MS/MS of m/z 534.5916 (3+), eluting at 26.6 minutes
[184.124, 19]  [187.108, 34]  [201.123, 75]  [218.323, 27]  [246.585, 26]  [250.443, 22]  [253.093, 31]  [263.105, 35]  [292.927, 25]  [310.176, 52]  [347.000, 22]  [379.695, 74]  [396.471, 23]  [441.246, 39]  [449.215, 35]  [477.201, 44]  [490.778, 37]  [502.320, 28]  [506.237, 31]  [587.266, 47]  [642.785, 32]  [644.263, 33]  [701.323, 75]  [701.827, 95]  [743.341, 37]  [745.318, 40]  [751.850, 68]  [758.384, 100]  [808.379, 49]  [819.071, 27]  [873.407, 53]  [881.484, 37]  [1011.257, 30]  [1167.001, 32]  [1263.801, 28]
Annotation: b2 = 201.123 | internal HD = 253.093 | y2 = 310.176 | y6 2+ = 379.695 | internal PHDV = 449.215 | y9 2+ = 587.266 | y10-H2O 2+ = 642.785 | y11 2+ = 701.323 | y11 2+ M+1 = 701.827 | y12-NH3 2+ = 743.341 | y12 2+ = 751.850 | y6 = 758.384 | y7 = 873.407
Candidate: VTVEYHDPHDVYK
Chance of being right: 99%
Mods: none | Theoretical neutral mass: 1600.7522 Da | Share of listed intensity explained: 53% | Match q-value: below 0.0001 | Organism: Chaetomium thermophilum | Neutral mass: 1600.753 Da

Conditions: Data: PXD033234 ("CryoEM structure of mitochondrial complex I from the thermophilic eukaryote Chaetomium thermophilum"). Derived from Thermochaetoides thermophila. Purified complex I reduced with TCEP, alkylated with IAA, digested on S-Trap, C18 desalted; nanoLC on 50 cm C18 column, 45 min gradient, Orbitrap Fusion Lumos data-dependent HCD. Conditions of this sample: material: purified mitochondrial complex I. Digestion enzyme: trypsin. Instrument: Orbitrap Fusion Lumos (fragmentation by HCD).